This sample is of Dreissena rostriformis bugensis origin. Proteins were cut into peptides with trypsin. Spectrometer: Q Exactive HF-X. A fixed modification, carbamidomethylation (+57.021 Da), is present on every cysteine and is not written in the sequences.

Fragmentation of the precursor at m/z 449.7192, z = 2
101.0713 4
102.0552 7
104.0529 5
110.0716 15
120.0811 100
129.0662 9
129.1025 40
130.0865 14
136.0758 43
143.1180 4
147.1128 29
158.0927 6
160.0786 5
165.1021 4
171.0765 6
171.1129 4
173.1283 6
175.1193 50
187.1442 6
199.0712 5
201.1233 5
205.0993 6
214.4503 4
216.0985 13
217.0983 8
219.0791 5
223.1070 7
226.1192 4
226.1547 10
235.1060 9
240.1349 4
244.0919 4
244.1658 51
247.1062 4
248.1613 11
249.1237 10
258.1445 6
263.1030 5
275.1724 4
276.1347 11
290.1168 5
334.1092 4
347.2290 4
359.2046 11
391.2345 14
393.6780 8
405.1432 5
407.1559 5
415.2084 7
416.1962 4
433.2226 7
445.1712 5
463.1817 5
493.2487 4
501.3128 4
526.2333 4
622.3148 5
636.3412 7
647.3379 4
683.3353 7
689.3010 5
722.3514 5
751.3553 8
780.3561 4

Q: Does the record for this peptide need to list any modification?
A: No, there is none to report.

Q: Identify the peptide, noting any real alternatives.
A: TNEYFPK
Probability correct: 85%
Alternative assignments: anything else, probability 15%

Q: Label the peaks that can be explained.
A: 102.0552 imm(E); 120.0811 imm(F); 129.1025 y1-H2O; 130.0865 y1-NH3; 136.0758 imm(Y); 147.1128 y1; 199.0712 b2-NH3; 216.0985 b2; 226.1547 y2-H2O; 244.0919 internal NE; 244.1658 y2; 391.2345 y3; 407.1559 internal NEY; 683.3353 y5; 780.3561 y6-NH3

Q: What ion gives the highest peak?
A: The ion observed at m/z 120.0811 is imm(F). It represents the immonium ion of phenylalanine.

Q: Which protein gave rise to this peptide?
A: PFU domain-containing protein (DPMN_057134, A0A9D4HVR4, Dreissena polymorpha), residues 554 to 560.

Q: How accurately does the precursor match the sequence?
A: The deviation from the calculated m/z of 449.7189 is +0.7 ppm.

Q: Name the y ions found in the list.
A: y1, y2, y3 and y5.